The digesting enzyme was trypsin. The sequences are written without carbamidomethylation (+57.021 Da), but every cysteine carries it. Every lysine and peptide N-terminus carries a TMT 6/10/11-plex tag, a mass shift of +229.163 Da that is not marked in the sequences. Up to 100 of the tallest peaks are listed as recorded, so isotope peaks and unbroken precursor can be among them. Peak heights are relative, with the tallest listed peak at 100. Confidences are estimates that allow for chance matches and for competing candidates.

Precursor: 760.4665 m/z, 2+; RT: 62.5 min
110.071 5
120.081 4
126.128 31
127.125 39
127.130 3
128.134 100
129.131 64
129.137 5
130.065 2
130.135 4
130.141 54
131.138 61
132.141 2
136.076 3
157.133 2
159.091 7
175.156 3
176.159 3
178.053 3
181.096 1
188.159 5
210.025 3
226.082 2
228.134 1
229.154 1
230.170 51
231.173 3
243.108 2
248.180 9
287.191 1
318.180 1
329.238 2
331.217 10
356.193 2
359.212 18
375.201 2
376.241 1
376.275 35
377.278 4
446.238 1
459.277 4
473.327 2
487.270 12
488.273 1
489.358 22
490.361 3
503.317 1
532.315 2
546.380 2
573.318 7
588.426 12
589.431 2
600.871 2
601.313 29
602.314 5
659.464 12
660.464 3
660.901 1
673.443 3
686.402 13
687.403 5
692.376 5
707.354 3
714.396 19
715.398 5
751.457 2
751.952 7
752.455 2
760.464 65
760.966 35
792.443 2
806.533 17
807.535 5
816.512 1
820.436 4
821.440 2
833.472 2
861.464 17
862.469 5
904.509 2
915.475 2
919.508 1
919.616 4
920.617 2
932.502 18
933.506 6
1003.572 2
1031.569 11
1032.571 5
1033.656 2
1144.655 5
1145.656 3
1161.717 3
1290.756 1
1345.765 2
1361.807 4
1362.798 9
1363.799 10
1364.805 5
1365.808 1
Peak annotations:
376.275 y_1+
489.358 y_2+
588.426 y_3+
659.464 y_4+
806.533 y_5+
919.616 y_6+
1033.656 y_7+
1161.717 y_8+
359.212 b_1+
487.270 b_2+
601.313 b_3+
714.396 b_4+
861.464 b_5+
932.502 b_6+
1031.569 b_7+
1144.655 b_8+
915.475 b_6-NH3+
331.217 a_1+
459.277 a_2+
573.318 a_3+
686.402 a_4+
833.472 a_5+
904.509 a_6+
1003.572 a_7+
751.457 precursor-H2O++
751.952 precursor-NH3++
760.464 precursor++
228.134 internal NI
243.108 internal QN
318.180 internal FAV
356.193 internal QNI
375.201 internal NIF
446.238 internal NIFA
120.081 F immonium
230.170 cleaved tag
126.128 reporter ion
127.125 reporter ion
127.130 reporter ion
128.134 reporter ion
129.131 reporter ion
129.137 reporter ion
130.135 reporter ion
130.141 reporter ion
131.138 reporter ion
132.141 reporter ion iso1
231.173 cleaved tag iso1
377.278 y_1+ iso1
488.273 b_2+ iso1
490.361 y_2+ iso1
589.431 y_3+ iso1
602.314 b_3+ iso1
660.464 y_4+ iso1
687.403 a_4+ iso1
715.398 b_4+ iso1
752.455 precursor-NH3++ iso1
760.966 precursor++ iso1
807.535 y_5+ iso1
862.469 b_5+ iso1
920.617 y_6+ iso1
933.506 b_6+ iso1
1032.571 b_7+ iso1
1145.656 b_8+ iso1
ID: EQNIFAVLK, probability 99%
Modifications: only the fixed ones
Calculated mass: 1518.9176 Da
Intensity explained: 88%
Backbone bonds with an ion: 8 of 8
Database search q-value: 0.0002
Residues whose order the peaks leave open: none